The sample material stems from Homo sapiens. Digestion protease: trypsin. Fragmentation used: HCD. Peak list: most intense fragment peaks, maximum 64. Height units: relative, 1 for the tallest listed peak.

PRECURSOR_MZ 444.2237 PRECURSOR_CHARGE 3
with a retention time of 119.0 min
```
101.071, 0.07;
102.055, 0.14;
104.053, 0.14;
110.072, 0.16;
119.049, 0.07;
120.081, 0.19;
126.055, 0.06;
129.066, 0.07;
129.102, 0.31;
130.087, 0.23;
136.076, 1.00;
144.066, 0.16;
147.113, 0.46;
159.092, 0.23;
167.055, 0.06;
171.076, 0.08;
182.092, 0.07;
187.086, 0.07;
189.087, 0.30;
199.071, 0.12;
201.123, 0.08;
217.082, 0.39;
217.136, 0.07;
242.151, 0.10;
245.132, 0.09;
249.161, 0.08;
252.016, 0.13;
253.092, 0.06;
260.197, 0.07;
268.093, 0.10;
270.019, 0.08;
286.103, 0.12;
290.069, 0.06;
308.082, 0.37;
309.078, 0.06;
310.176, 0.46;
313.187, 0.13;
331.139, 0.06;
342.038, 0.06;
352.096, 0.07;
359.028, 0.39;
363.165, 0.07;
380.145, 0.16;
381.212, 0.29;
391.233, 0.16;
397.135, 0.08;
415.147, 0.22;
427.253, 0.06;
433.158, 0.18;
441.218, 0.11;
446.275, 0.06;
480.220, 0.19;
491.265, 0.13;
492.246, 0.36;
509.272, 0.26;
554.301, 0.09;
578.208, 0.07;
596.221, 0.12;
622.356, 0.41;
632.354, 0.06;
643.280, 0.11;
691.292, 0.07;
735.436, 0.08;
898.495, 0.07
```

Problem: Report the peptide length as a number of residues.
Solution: The peptide is 11 residues long.

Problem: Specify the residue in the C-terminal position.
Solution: K = lysine.

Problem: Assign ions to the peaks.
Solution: 147.113 -> y1; 310.176 -> y2; 381.212 -> y3; 509.272 -> y4; 622.356 -> y5; 735.436 -> y6; 898.495 -> y7; 217.082 -> b2; 433.158 -> b4; 596.221 -> b5; 129.102 -> y1-H2O; 130.087 -> y1-NH3; 491.265 -> y4-H2O; 492.246 -> y4-NH3; 199.071 -> b2-H2O; 286.103 -> b3-H2O; 415.147 -> b4-H2O; 578.208 -> b5-H2O; 691.292 -> b6-H2O; 189.087 -> a2; 242.151 -> internal IQ; 313.187 -> internal IQA; 363.165 -> internal QAY; 380.145 -> internal SEY; 101.071 -> immonium Q; 102.055 -> immonium E; 136.076 -> immonium Y

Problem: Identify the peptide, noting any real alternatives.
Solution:
* DTSEYIIQAYK - 0.99